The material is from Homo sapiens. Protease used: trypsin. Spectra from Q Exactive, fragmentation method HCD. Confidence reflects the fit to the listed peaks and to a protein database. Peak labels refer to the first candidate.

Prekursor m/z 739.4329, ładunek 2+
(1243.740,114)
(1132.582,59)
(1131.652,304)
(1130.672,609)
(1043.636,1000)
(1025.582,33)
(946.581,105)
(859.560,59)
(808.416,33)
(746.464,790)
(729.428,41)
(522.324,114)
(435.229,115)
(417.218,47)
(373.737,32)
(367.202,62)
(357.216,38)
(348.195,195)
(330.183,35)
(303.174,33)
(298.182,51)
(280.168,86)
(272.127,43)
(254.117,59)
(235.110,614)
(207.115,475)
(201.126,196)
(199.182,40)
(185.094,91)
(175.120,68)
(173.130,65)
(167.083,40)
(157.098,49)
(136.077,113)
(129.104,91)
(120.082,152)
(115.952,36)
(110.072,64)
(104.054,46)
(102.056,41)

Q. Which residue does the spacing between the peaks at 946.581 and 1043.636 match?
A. Observed 97.055, residue mass 97.053, matched to proline (P).

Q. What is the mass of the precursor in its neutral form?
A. 1476.851 Da, i.e. (m/z − 1.00728) × 2.

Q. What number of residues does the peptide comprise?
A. 13 residues.

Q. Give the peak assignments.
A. 175.12 y1 +R | 746.46 y6 | 373.74 y6 2+ | 946.58 y8 +SI | 1043.64 y9 +P | 522.32 y9 2+ | 1130.67 y10 +S | 235.11 b2 +SF | 348.20 b3 +I | 435.23 b4 +S | 330.18 b3-H2O | 417.22 b4-H2O | 1025.58 b10-H2O | 207.12 a2 | 157.10 internal SP-CO | 167.08 internal SP-H2O | 173.13 internal IS-CO | 185.09 internal SP | 201.13 internal IS | 254.12 internal SPS-H2O | 272.13 internal SPS | 280.17 internal ISP-H2O | 298.18 internal ISP | 120.08 Imm-F

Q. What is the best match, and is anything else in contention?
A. SFISPSIPITFLR [99%]

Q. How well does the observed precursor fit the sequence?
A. The calculated m/z is 739.4243, so the error is +11.6 ppm.

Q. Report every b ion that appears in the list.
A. b2, b3 and b4.

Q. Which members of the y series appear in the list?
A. y1, y6, y8, y9 and y10.